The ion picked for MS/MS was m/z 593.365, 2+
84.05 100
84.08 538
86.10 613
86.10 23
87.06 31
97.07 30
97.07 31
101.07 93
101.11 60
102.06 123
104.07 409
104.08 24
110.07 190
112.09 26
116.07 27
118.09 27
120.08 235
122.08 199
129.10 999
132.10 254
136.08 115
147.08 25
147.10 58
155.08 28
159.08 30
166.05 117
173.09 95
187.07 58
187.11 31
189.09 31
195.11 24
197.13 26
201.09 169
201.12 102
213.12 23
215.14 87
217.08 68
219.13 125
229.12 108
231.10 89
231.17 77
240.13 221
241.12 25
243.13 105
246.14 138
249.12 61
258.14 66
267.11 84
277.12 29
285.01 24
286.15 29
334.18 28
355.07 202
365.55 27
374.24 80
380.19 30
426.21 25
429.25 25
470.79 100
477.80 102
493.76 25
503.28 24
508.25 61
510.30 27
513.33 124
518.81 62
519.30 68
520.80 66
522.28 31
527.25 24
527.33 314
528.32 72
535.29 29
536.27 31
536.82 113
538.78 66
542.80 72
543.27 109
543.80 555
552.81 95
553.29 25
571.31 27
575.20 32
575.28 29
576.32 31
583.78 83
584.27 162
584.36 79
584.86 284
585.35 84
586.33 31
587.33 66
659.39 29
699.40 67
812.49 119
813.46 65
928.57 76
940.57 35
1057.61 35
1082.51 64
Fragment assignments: y1 +V 118.09; y2 +Q 246.14; y3 +K 374.24; b2 +KE 258.14; b6 699.40; b7 +L 812.49; b8 +K 940.57; b8++ 470.79; y2-NH3 229.12; y9-NH3++ 520.80; b2-H2O 240.13; b2-NH3 241.12; a1 101.11; parent-H2O++ 584.36; parent-NH3++ 584.86; Imm-E-H2O 84.05; Imm-K-NH3 84.08; Imm-L/I 86.10; Imm-Q 101.07; Imm-E 102.06
Proposed peptide: KELQISLKQV
Confidence: 0.60
Next best: KEAEKIIKNL (prob. 0.30)
Precursor neutral mass: 1184.715 Da

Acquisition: Taxon: Homo sapiens. No enzymatic digestion preceded the measurement of these peptides. Instrument = Q Exactive; fragmentation = HCD.